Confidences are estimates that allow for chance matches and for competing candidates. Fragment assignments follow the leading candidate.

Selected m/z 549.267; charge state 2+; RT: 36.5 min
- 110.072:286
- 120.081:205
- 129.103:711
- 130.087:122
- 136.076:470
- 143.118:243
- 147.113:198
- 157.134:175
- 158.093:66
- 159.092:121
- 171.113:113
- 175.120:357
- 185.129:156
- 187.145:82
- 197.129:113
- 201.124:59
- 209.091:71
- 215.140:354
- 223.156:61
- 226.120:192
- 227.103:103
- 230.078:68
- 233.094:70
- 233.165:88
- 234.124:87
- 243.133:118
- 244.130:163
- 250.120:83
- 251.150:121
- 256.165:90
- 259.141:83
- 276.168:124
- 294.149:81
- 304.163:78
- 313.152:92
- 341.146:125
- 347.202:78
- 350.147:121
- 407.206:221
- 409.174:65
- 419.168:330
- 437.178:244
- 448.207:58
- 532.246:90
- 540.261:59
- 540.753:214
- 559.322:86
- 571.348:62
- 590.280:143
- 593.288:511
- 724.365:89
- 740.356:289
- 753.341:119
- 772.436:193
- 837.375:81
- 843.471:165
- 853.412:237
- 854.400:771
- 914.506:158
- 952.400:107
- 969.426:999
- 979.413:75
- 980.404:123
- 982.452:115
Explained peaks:
* 175.120 = y1
* 276.168 = y2
* 407.206 = y3
* 593.288 = y4
* 740.356 = y5
* 854.400 = y6
* 969.426 = y7
* 244.130 = b2
* 158.093 = y1-NH3
* 259.141 = y2-NH3
* 837.375 = y6-NH3
* 952.400 = y7-NH3
* 226.120 = b2-H2O
* 227.103 = b2-NH3
* 341.146 = b3-NH3
* 540.261 = precursor-H2O++
* 540.753 = precursor-NH3++
* 230.078 = int. DN
* 233.094 = int. MT
* 120.081 = Imm-F
* 159.092 = Imm-W
Potential peptides:
1. KDNFWMTR (secure)
Monoisotopic mass: 1096.5124 Da | Intensity explained: 43% | Cleavages seen: 7 of 7 | Measured neutral mass: 1096.519 Da | Order not shown by the fragments: none

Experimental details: The biological source of the sample is Homo sapiens. Fragmentation method: HCD.